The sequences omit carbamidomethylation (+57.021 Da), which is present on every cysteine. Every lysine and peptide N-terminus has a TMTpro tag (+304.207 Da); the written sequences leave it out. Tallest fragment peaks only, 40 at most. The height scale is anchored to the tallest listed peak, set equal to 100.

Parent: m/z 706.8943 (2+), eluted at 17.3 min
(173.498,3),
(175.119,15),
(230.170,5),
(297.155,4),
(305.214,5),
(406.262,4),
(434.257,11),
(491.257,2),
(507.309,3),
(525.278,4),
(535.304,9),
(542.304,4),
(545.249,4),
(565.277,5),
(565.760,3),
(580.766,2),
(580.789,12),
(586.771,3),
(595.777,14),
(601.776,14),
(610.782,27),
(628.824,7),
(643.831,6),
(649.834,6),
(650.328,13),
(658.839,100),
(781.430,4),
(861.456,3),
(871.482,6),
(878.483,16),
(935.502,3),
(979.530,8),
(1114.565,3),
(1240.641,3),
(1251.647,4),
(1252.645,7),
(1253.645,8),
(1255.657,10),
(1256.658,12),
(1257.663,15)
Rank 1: ETPPAAPAQAR (confidence 99%)
PTMs: only the fixed ones | Share of listed intensity explained: 25% | Bonds covered: 5 of 10 | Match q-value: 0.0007 | Source protein: Potassium/sodium hyperpolarization-activated cyclic nucleotide-gated channel 3 (Hcn3, Q9JKA8) | Location: 20-30
Fragment ions: y1 at 175.119, y5 at 542.304, y8 at 781.430, y9 at 878.483, y10 at 979.530, b1 at 434.257, b2 at 535.304, b6 at 871.482, y5-NH3 at 525.278, y9-NH3 at 861.456, a1 at 406.262, a2 at 507.309, PAQ internal at 297.155, whole tag at 305.214

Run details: The sample material stems from Rattus norvegicus. Recorded for this sample: material: whole brain. Digestion was done with trypsin. Precursors were fragmented using HCD; instrument: Orbitrap Fusion.